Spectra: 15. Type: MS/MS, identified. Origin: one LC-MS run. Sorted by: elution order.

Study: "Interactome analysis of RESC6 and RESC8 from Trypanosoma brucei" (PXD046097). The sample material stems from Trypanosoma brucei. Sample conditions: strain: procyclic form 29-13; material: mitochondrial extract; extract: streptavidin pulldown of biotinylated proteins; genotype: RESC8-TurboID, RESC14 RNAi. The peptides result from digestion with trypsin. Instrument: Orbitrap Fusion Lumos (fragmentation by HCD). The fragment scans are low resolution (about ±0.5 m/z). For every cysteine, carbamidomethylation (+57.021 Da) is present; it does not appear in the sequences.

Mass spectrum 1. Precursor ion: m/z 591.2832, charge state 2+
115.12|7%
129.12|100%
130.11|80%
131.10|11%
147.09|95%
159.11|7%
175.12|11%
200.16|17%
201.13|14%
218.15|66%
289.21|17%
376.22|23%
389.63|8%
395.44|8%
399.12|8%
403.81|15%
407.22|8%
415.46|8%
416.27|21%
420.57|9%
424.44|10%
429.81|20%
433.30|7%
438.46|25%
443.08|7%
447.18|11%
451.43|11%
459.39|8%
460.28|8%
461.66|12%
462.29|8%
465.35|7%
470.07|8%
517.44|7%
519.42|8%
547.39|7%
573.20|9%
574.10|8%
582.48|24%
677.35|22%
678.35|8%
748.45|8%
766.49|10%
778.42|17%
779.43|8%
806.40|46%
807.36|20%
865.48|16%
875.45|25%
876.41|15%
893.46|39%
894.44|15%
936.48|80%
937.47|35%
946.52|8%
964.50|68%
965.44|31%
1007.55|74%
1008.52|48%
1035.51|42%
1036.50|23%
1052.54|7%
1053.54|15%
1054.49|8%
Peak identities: 147.09 -> y1 +K; 218.15 -> y2 +A; 289.21 -> y3 +A; 376.22 -> y4 +S; 766.49 -> y7 +FNE; 519.42 -> y9(2+) +DR; 416.27 -> b4; 677.35 -> b6 +FN; 806.40 -> b7 +E; 403.81 -> b7(2+); 893.46 -> b8 +S; 964.50 -> b9 +A; 1035.51 -> b10 +A; 129.12 -> y1-H2O; 200.16 -> y2-H2O; 748.45 -> y7-H2O; 399.12 -> b4-NH3; 875.45 -> b8-H2O; 946.52 -> b9-H2O; 778.42 -> a7; 582.48 -> precursor-H2O(2+); 678.35 -> b6 13C; 807.36 -> b7 13C; 894.44 -> b8 13C; 965.44 -> b9 13C; 1036.50 -> b10 13C
Putative IDs:
- GSDRFNESAAK (0.99)
Modified residues: none; Cleavages seen: 7 of 10; Order not shown by the fragments: G1-S2, D3-R4, F5-N6

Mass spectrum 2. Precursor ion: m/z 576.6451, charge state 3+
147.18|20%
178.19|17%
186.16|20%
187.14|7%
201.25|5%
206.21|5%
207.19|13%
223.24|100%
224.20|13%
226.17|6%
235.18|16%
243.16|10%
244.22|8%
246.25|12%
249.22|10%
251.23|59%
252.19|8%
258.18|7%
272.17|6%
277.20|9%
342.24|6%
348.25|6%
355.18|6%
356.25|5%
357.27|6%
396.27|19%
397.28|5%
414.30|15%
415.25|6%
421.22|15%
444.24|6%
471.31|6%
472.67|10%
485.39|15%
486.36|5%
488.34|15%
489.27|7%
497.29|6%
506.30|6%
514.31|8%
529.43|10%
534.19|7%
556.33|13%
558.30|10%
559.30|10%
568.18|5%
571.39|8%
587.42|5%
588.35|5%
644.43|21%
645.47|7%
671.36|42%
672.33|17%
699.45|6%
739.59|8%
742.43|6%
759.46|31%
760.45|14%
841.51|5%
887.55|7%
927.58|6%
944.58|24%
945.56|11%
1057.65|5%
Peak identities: 147.18 -> y1 +K; 246.25 -> y2 +V; 488.34 -> y4 +NQ; 587.42 -> y5 +V; 644.43 -> y6 +G; 759.46 -> y7 +D; 887.55 -> y8 +K; 444.24 -> y8(2+); 944.58 -> y9 +G; 472.67 -> y9(2+); 1057.65 -> y10 +I; 529.43 -> y10(2+); 739.59 -> y14(2+); 251.23 -> b2 +HI; 414.30 -> b3 +Y; 243.16 -> b4(2+) +A; 556.33 -> b5 +A; 671.36 -> b6 +D; 841.51 -> b8 +IG; 421.22 -> b8(2+); 571.39 -> b11(2+) +KDG; 357.27 -> y3-NH3; 471.31 -> y4-NH3; 927.58 -> y9-NH3; 396.27 -> b3-H2O; 223.24 -> a2; 485.39 -> b4 or b9(2+); 397.28 -> b3-H2O 13C; 645.47 -> y6 13C; 672.33 -> b6 13C; 760.45 -> y7 13C; 945.56 -> y9 13C
Putative IDs:
- HIYAADIGKDGVNQVK (0.99)
Modified residues: none; Cleavages seen: 13 of 15; Order not shown by the fragments: H1-I2, N13-Q14

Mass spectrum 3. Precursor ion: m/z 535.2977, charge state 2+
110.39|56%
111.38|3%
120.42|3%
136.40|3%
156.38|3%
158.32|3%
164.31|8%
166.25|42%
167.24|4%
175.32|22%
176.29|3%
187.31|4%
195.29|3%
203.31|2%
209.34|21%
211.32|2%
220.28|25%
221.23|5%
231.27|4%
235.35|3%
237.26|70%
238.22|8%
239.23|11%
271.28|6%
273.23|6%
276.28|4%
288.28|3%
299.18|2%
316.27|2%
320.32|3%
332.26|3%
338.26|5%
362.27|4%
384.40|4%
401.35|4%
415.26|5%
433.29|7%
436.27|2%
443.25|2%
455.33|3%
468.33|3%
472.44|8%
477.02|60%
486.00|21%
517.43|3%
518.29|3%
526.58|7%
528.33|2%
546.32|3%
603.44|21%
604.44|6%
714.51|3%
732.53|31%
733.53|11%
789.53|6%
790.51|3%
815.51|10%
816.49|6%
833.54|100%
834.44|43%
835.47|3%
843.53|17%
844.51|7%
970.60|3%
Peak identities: 175.32 -> y1 +R; 288.28 -> y2 +L; 401.35 -> y3 +L; 472.44 -> y4 +A; 603.44 -> y5 +M; 732.53 -> y6 +E; 833.54 -> y7 +T; 970.60 -> y8 +H; 486.00 -> y8(2+); 237.26 -> b2 +VH; 338.26 -> b3 +T; 271.28 -> y2-NH3; 384.40 -> y3-NH3; 714.51 -> y6-H2O; 815.51 -> y7-H2O; 477.02 -> y8-H2O(2+); 320.32 -> b3-H2O; 209.34 -> a2; 110.39 -> imm. H; 604.44 -> y5 13C; 733.53 -> y6 13C; 834.44 -> y7 13C
Putative IDs:
- VHTEMALLR (0.99)
Modified residues: none; Cleavages seen: 8 of 8; Order not shown by the fragments: none

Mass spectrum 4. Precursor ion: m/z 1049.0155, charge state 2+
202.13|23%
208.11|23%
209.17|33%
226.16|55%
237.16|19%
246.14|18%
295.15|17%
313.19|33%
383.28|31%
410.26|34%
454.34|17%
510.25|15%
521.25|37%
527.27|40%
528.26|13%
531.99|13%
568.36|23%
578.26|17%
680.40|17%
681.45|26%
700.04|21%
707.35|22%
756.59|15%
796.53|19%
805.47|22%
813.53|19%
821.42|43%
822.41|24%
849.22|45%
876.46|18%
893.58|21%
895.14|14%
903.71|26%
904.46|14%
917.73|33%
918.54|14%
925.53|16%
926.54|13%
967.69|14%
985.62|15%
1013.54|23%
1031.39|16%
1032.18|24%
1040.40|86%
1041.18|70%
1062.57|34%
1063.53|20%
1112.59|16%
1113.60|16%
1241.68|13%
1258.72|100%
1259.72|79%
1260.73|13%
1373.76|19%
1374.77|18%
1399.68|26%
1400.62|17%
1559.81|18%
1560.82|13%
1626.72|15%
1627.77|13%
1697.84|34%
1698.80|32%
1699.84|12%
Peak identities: 246.14 -> y2 +VK; 383.28 -> y3 +H; 454.34 -> y4 +A; 568.36 -> y5 +N; 681.45 -> y6 +I; 796.53 -> y7 +D; 925.53 -> y8 +E; 1062.57 -> y9 +H; 531.99 -> y9(2+); 1258.72 -> y11 +PV; 1373.76 -> y12 +D; 1559.81 -> y13 +W; 226.16 -> b2 +QP; 313.19 -> b3 +S; 410.26 -> b4 +P; 1241.68 -> y11-NH3; 208.11 -> b2-H2O; 209.17 -> b2-NH3; 295.15 -> b3-H2O; 521.25 -> b5-NH3; 707.35 -> b6-NH3; 821.42 -> b7-H2O; 1399.68 -> b12-NH3; 1626.72 -> b14-NH3; 1697.84 -> b15-NH3; 510.25 -> a5; 1040.40 -> precursor-H2O(2+); 1063.53 -> y9 13C; 1259.72 -> y11 13C; 1374.77 -> y12 13C; 1400.62 -> b12-NH3 13C; 1560.82 -> y13 13C; 1627.77 -> b14-NH3 13C; 1698.80 -> b15-NH3 13C
Putative IDs:
- QPSPQWDPVHEDINAHVK (0.99)
Modified residues: none; Cleavages seen: 14 of 17; Order not shown by the fragments: Q1-P2, P8-V9, V17-K18

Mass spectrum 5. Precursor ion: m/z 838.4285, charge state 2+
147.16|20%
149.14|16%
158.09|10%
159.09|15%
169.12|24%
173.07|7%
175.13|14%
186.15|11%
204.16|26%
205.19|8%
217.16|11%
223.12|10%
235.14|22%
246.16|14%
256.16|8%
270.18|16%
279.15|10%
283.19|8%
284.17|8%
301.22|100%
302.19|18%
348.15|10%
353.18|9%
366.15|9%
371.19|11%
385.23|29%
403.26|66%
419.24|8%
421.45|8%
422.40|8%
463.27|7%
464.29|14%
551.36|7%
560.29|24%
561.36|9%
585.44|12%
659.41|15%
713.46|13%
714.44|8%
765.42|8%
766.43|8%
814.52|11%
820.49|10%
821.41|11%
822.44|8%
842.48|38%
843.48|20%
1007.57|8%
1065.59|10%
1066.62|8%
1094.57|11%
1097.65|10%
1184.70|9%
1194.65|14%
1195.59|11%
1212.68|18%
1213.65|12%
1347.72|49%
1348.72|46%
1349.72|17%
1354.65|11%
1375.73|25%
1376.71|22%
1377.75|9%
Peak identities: 147.16 -> y1 +K; 204.16 -> y2 +G; 301.22 -> y3 +P; 464.29 -> y4 +Y; 551.36 -> y5 +S; 585.44 -> b5; 713.46 -> b6 +Q; 842.48 -> b7 +E; 1212.68 -> b10 +PWS; 1375.73 -> b11 +Y; 765.42 -> b13(2+) +PG; 186.15 -> y2-H2O; 283.19 -> y3-H2O; 1194.65 -> b10-H2O; 814.52 -> a7; 1097.65 -> a9; 1347.72 -> a11; 159.09 -> imm. W; 843.48 -> b7 13C; 1213.65 -> b10 13C; 1376.71 -> b11 13C
Putative IDs:
- RTEVVQEPWSYPGK (0.99)
Modified residues: none; Cleavages seen: 8 of 13; Order not shown by the fragments: R1-V5, P8-W9

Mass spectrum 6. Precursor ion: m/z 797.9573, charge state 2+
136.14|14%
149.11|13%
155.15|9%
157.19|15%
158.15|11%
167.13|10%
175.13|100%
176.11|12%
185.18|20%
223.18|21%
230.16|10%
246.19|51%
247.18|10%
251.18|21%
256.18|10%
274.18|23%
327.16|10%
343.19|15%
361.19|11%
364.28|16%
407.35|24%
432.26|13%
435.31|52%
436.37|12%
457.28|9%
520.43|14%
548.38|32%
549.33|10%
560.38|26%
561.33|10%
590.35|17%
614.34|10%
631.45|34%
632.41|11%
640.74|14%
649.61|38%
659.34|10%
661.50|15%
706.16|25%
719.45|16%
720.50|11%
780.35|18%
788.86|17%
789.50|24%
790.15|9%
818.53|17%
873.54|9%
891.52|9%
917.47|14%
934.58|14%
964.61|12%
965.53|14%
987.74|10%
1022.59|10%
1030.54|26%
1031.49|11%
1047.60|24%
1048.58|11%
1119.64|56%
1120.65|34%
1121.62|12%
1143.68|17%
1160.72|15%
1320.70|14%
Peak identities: 175.13 -> y1 +R; 631.45 -> y6; 934.58 -> y9 +STD; 1047.60 -> y10 +L; 1160.72 -> y11 +I; 649.61 -> y12(2+) +H; 706.16 -> y13(2+) +L; 185.18 -> b2 +AI; 435.31 -> b4 +LH; 548.38 -> b5 +I; 661.50 -> b6 +L; 964.61 -> b9 +STD; 614.34 -> y6-NH3; 917.47 -> y9-NH3; 1030.54 -> y10-NH3; 1143.68 -> y11-NH3; 167.13 -> b2-H2O; 407.35 -> a4; 520.43 -> a5; 157.19 -> a2 or y1-H2O; 788.86 -> precursor-H2O(2+); 436.37 -> b4 13C; 549.33 -> b5 13C; 632.41 -> y6 13C; 1031.49 -> y10-NH3 13C; 1048.58 -> y10 13C
Putative IDs:
- AILHILSTDVSGGRR (0.99)
Modified residues: none; Cleavages seen: 7 of 14; Order not shown by the fragments: A1-I2, S7-D9, V10-R14

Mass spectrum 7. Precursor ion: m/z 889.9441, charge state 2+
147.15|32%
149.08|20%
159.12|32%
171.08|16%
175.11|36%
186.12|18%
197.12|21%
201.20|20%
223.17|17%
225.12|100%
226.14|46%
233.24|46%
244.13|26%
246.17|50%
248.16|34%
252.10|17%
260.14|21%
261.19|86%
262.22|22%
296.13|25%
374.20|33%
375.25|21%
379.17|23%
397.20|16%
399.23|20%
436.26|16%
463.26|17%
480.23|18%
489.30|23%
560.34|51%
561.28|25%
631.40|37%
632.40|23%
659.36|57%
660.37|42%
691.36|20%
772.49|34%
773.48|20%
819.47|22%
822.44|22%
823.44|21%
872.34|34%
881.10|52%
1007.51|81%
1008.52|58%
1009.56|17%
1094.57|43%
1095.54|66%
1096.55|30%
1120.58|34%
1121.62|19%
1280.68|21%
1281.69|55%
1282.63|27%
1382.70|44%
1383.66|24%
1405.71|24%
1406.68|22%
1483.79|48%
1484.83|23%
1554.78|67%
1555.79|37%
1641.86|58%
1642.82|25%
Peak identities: 147.15 -> y1 +K; 374.20 -> y3 +LN; 489.30 -> y4 +D; 691.36 -> y6 +SD; 819.47 -> y8 +GA; 1007.51 -> y10 +ST; 1120.58 -> y11 +L; 659.36 -> b5; 772.49 -> b6 +L; 1405.71 -> b13; 233.24 -> a2; 631.40 -> a5; 244.13 -> y2-NH3 or b2-NH3; 261.19 -> y2 or b2; 881.10 -> precursor-H2O(2+); 773.48 -> b6 13C; 1008.52 -> y10 13C; 1121.62 -> y11 13C; 1406.68 -> b13 13C
Putative IDs:
- IFFNHLSTGASDDLNK (0.99)
Modified residues: none; Cleavages seen: 7 of 15; Order not shown by the fragments: I1-H5, S7-T8, G9-A10, S11-D12, L14-N15

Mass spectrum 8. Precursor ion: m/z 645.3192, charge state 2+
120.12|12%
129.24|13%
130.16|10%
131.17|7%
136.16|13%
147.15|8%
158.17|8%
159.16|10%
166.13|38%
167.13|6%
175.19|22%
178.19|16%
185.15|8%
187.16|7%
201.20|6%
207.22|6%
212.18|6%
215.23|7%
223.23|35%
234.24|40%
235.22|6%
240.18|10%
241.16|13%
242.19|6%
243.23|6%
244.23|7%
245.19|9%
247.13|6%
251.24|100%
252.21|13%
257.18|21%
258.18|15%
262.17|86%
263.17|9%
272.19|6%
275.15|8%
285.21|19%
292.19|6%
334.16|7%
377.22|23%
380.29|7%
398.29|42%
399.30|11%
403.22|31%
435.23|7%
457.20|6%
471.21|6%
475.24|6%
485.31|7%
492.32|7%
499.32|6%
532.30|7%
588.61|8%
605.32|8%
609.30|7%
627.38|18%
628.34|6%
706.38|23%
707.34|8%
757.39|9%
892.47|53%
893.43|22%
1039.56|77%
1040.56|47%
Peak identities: 175.19 -> y1 +R; 262.17 -> y2 +S; 377.22 -> y3 +D; 492.32 -> y4 +D; 605.32 -> y5 +I; 706.38 -> y6 +T; 892.47 -> y7 +W; 1039.56 -> y8 +F; 251.24 -> b2 +LH; 398.29 -> b3 +F; 158.17 -> y1-NH3; 244.23 -> y2-H2O; 245.19 -> y2-NH3; 475.24 -> y4-NH3; 380.29 -> b3-H2O; 223.23 -> a2; 120.12 -> imm. F; 159.16 -> imm. W; 399.30 -> b3 13C; 707.34 -> y6 13C; 893.43 -> y7 13C; 1040.56 -> y8 13C
Putative IDs:
- LHFWTIDDSR (0.99)
Modified residues: none; Cleavages seen: 8 of 9; Order not shown by the fragments: L1-H2

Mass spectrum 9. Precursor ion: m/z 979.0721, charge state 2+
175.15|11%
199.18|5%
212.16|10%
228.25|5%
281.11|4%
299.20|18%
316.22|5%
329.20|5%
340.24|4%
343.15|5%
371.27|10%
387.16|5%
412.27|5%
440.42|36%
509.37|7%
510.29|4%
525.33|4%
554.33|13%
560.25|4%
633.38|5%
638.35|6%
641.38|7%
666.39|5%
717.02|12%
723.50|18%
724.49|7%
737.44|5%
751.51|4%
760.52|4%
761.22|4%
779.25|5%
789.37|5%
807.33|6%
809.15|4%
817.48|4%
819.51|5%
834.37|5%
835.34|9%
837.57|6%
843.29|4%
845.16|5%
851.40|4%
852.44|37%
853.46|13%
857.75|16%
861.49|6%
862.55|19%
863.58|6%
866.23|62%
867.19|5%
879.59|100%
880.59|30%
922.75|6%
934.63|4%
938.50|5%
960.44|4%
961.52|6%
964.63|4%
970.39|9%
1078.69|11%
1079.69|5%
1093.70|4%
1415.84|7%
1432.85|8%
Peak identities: 175.15 -> y1 +R; 371.27 -> y3 +PV; 879.59 -> y8; 1093.70 -> y10 +VD; 1432.85 -> y13 +PLE; 717.02 -> y13(2+); 760.52 -> y14(2+) +S; 817.48 -> y15(2+) +N; 866.23 -> y16(2+) +P; 922.75 -> y17(2+) +L; 525.33 -> b5; 1078.69 -> b10; 509.37 -> y4-H2O; 666.39 -> y6-NH3; 861.49 -> y8-H2O; 862.55 -> y8-NH3; 1415.84 -> y13-NH3; 199.18 -> a2; 970.39 -> precursor-H2O(2+); 863.58 -> y8-NH3 13C; 880.59 -> y8 13C; 1079.69 -> b10 13C
Putative IDs:
- LLPNSPLEVDPVGVRPVR (0.99)
Modified residues: none; Cleavages seen: 9 of 17; Order not shown by the fragments: P6-E8, V9-D10, P11-R15, P16-V17

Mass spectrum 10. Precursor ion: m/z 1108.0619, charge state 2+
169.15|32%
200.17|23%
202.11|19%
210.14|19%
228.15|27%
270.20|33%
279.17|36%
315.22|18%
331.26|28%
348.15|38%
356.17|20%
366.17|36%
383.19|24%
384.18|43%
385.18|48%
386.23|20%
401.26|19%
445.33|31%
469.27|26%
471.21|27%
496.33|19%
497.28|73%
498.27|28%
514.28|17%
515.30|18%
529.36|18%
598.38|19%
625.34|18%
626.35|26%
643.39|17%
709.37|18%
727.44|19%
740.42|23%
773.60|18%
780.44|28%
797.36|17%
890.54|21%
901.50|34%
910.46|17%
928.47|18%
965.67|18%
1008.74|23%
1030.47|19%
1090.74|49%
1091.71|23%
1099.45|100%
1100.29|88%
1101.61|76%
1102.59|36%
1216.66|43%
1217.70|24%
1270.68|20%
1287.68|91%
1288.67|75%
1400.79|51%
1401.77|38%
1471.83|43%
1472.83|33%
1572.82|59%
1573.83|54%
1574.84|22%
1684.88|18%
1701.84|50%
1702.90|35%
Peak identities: 331.26 -> y3 +ALK; 445.33 -> y4 +N; 773.60 -> y7 +RGD; 901.50 -> y8 +Q; 1030.47 -> y9 +E; 1101.61 -> y10 +A; 1216.66 -> y11 +D; 1287.68 -> y12 +A; 1400.79 -> y13 +I; 1471.83 -> y14 +A; 1572.82 -> y15 +T; 1701.84 -> y16 +E; 1008.74 -> y19(2+) +SNL; 200.17 -> b2 +QA; 401.26 -> b4 +SN; 514.28 -> b5 +L; 643.39 -> b6 +E; 928.47 -> b9 +TAI; 1270.68 -> y12-NH3; 1684.88 -> y16-NH3; 270.20 -> b3-NH3; 383.19 -> b4-H2O; 384.18 -> b4-NH3; 496.33 -> b5-H2O; 497.28 -> b5-NH3; 625.34 -> b6-H2O; 626.35 -> b6-NH3; 797.36 -> b8-H2O; 910.46 -> b9-H2O; 727.44 -> b7-NH3 or y14-H2O(2+); 1099.45 -> precursor-H2O(2+); 498.27 -> b5-NH3 13C; 1102.59 -> y10 13C; 1217.70 -> y11 13C; 1288.67 -> y12 13C; 1401.77 -> y13 13C; 1472.83 -> y14 13C; 1573.83 -> y15 13C; 1702.90 -> y16 13C
Putative IDs:
- QASNLETAIADAEQRGDNALK (0.99)
Modified residues: none; Cleavages seen: 14 of 20; Order not shown by the fragments: Q1-A2, S3-N4, R15-D17, A19-K21

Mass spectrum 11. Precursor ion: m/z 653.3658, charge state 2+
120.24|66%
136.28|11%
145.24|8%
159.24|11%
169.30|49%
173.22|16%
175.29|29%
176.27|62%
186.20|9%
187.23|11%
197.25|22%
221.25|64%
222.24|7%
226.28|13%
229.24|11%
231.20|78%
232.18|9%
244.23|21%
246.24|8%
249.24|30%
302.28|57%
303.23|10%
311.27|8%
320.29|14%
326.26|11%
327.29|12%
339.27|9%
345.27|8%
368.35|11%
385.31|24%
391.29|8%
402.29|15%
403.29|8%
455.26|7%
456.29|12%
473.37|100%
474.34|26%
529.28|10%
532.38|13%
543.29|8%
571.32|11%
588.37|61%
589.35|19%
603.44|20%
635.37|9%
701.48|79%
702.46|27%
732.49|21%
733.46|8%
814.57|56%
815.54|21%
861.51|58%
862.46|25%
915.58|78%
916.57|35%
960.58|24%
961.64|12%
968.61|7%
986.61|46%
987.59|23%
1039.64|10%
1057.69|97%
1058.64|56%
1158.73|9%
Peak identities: 175.29 -> y1 +R; 246.24 -> y2 +A; 345.27 -> y3 +V; 402.29 -> y4 +G; 473.37 -> y5 +A; 588.37 -> y6 +D; 701.48 -> y7 +L; 814.57 -> y8 +L; 915.58 -> y9 +T; 986.61 -> y10 +A; 1057.69 -> y11 +A; 1158.73 -> y12 +T; 249.24 -> b2 +FT; 320.29 -> b3 +A; 391.29 -> b4 +A; 229.24 -> y2-NH3; 327.29 -> y3-H2O; 385.31 -> y4-NH3; 455.26 -> y5-H2O; 456.29 -> y5-NH3; 571.32 -> y6-NH3; 968.61 -> y10-H2O; 1039.64 -> y11-H2O; 231.20 -> b2-H2O; 302.28 -> b3-H2O; 221.25 -> a2; 589.35 -> y6 13C; 702.46 -> y7 13C; 916.57 -> y9 13C; 987.59 -> y10 13C; 1058.64 -> y11 13C
Putative IDs:
- FTAATLLDAGVAR (0.99)
Modified residues: none; Cleavages seen: 12 of 12; Order not shown by the fragments: none

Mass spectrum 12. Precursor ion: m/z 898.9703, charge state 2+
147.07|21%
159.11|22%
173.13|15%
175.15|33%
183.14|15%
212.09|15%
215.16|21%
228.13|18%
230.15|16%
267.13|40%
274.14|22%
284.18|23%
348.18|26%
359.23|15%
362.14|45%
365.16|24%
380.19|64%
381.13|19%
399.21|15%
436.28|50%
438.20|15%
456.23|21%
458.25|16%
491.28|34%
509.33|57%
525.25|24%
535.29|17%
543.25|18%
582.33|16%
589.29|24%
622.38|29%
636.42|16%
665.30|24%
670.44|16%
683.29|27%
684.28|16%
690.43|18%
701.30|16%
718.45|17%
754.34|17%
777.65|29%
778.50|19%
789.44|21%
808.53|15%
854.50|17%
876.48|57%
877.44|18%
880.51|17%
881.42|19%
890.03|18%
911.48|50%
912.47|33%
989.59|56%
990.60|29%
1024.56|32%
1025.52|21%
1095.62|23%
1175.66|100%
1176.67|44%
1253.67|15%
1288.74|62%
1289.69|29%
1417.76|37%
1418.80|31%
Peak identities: 175.15 -> y1 +R; 589.29 -> y5; 718.45 -> y6 +E; 789.44 -> y7 +A; 876.48 -> y8 +S; 989.59 -> y9 +L; 1175.66 -> y10 +W; 1288.74 -> y11 +L; 1417.76 -> y12 +E; 380.19 -> b3 +EIH; 509.33 -> b4 +E; 622.38 -> b5 +L; 808.53 -> b6 +W; 399.21 -> y3-H2O; 362.14 -> b3-H2O; 491.28 -> b4-H2O; 215.16 -> a2; 890.03 -> precursor-H2O(2+); 159.11 -> imm. W; 381.13 -> b3 13C; 877.44 -> y8 13C; 990.60 -> y9 13C; 1176.67 -> y10 13C; 1289.69 -> y11 13C; 1418.80 -> y12 13C
Putative IDs:
- EIHELWLSAETALER (0.99)
Modified residues: none; Cleavages seen: 9 of 14; Order not shown by the fragments: E1-H3, T11-E14

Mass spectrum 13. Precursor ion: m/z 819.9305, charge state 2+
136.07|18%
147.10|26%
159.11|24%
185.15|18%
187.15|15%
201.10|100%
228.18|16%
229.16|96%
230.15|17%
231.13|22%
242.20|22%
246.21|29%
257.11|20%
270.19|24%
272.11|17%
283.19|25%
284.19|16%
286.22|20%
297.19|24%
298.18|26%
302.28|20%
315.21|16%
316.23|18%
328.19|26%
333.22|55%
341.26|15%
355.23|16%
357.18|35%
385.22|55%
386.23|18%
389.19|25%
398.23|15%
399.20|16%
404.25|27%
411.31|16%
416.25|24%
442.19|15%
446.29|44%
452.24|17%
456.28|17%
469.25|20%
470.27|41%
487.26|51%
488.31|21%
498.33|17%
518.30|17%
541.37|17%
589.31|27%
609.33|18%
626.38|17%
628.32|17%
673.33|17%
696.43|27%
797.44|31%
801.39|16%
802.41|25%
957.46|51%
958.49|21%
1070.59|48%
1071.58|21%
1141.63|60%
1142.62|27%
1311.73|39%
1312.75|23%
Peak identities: 147.10 -> y1 +K; 246.21 -> y2 +V; 446.29 -> y4 +AE; 609.33 -> y5 +Y; 696.43 -> y6 +S; 797.44 -> y7 +T; 399.20 -> y7(2+); 957.46 -> y8 +C; 1070.59 -> y9 +L; 1141.63 -> y10 +A; 1311.73 -> y12 +GL; 229.16 -> b2 +DL; 328.19 -> b3 +V; 385.22 -> b4 +G; 498.33 -> b5 +L; 228.18 -> y2-H2O; 201.10 -> a2; 541.37 -> a6; 357.18 -> a4 or y3-H2O; 470.27 -> y8-H2O(2+) or a5; 136.07 -> imm. Y; 386.23 -> b4 13C; 958.49 -> y8 13C; 1071.58 -> y9 13C; 1142.62 -> y10 13C; 1312.75 -> y12 13C
Putative IDs:
- DLVGLALCTSYAEVK (0.99)
Modified residues: only the fixed ones; Cleavages seen: 12 of 14; Order not shown by the fragments: D1-L2, A12-E13

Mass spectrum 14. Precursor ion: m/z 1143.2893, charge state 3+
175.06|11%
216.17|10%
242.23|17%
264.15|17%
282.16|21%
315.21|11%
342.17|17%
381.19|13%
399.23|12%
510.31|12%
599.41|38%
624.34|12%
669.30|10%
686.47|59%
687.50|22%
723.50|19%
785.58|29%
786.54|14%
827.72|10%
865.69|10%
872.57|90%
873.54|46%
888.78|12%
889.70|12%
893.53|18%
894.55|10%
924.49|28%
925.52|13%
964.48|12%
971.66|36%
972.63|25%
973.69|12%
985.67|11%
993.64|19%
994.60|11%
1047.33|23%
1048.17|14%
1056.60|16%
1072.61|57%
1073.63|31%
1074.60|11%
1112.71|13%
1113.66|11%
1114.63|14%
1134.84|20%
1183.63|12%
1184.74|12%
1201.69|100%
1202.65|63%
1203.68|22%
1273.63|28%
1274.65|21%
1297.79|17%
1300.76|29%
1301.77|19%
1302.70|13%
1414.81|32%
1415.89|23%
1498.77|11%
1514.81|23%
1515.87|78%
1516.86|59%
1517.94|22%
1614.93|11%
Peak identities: 175.06 -> y1 +R; 599.41 -> y5; 686.47 -> y6 +S; 785.58 -> y7 +V; 872.57 -> y8 +S; 971.66 -> y9 +V; 1072.61 -> y10 +T; 1201.69 -> y11 +E; 1300.76 -> y12 +V; 1414.81 -> y13 +N; 1515.87 -> y14 +T; 1614.93 -> y15 +V; 242.23 -> b2 +LK; 964.48 -> b9; 1297.79 -> b12 +GLY; 1514.81 -> b14 +GC; 1183.63 -> y11-H2O; 1498.77 -> y14-NH3; 723.50 -> a7; 993.64 -> a10; 687.50 -> y6 13C; 786.54 -> y7 13C; 873.54 -> y8 13C; 972.63 -> y9 13C; 1073.63 -> y10 13C; 1202.65 -> y11 13C; 1301.77 -> y12 13C; 1415.89 -> y13 13C; 1516.86 -> y14 13C
Putative IDs:
- LKPPFPANVGLYGCPTTVTNVETVSVSPTILR (0.99)
Modified residues: only the fixed ones; Cleavages seen: 16 of 31; Order not shown by the fragments: L1-K2, P3-V9, G10-Y12, G13-C14, P15-T17, P28-L31

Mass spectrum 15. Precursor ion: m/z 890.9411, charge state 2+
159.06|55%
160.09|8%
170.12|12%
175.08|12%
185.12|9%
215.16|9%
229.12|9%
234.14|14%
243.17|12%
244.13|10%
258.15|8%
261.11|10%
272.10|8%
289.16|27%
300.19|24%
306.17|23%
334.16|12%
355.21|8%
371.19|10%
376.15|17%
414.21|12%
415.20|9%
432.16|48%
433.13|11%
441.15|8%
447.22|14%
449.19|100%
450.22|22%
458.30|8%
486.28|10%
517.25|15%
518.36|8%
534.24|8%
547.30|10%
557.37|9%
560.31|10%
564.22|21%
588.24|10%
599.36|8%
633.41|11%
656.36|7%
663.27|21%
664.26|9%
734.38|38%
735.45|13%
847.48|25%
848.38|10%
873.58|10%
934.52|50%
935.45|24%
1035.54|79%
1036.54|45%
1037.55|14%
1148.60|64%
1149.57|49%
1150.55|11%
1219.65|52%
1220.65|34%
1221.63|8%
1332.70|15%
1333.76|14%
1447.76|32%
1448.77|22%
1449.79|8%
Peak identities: 175.08 -> y1 +R; 289.16 -> y3 +GG; 564.22 -> y5 +DC; 663.27 -> y6 +V; 734.38 -> y7 +A; 934.52 -> y9 +SL; 1035.54 -> y10 +T; 1148.60 -> y11 +L; 1219.65 -> y12 +A; 1447.76 -> y14 +DL; 334.16 -> b2 +WF; 633.41 -> b5 +DLA; 215.16 -> y2-NH3; 272.10 -> y3-NH3; 547.30 -> y5-NH3; 306.17 -> a2; 534.24 -> a4; 449.19 -> y4 or b3; 847.48 -> b7 or y8; 1332.70 -> y13 or b12; 664.26 -> y6 13C; 735.45 -> y7 13C; 935.45 -> y9 13C; 1036.54 -> y10 13C; 1149.57 -> y11 13C; 1220.65 -> y12 13C; 1448.77 -> y14 13C
Putative IDs:
- WFDLALTSLAVDCGGR (0.99)
Modified residues: only the fixed ones; Cleavages seen: 10 of 15; Order not shown by the fragments: W1-F2, D3-L4, S8-L9, D12-C13